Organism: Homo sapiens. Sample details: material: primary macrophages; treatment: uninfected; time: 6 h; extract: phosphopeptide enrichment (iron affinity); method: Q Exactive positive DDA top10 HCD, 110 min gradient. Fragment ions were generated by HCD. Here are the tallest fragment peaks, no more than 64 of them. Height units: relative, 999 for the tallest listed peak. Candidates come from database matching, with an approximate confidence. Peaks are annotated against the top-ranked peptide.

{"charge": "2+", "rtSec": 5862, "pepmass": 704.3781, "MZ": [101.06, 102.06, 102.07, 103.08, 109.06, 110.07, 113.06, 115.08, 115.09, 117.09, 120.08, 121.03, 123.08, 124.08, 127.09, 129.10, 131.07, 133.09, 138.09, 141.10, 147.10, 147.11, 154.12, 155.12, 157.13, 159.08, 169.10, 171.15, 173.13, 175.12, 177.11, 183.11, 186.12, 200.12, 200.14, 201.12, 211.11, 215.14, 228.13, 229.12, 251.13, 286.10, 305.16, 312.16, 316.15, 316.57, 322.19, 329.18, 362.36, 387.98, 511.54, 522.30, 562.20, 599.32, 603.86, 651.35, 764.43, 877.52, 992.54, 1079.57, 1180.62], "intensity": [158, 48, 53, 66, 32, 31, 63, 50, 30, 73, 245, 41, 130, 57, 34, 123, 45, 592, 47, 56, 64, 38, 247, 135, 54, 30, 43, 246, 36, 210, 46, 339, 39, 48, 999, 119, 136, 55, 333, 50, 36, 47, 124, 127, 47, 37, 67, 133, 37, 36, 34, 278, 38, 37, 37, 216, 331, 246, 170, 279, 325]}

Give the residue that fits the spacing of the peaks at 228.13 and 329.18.
Delta = 101.05; match: threonine (T) (residue mass 101.05).

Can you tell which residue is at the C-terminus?
R, that is, arginine.

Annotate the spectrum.
imm. E = 102.06, imm. F = 120.08, y1 = 175.12, internal SI-H2O = 183.11, a2 = 200.14, internal SI = 201.12, b2-NH3 = 211.11, internal LT = 215.14, b2 = 228.13, internal DI = 229.12, y2-NH3 = 305.16, b3-NH3 = 312.16, internal SDI = 316.15, y2 = 322.19, b3 = 329.18, y4 = 522.30, y5 = 651.35, y6 = 764.43, y7 = 877.52, y8 = 992.54, y9 = 1079.57, y10 = 1180.62

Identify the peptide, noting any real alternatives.
1) NLTSDIIESIFR (prob. 99%)

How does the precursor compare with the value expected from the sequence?
The mass error is +0.8 ppm, as the calculated m/z is 704.3775.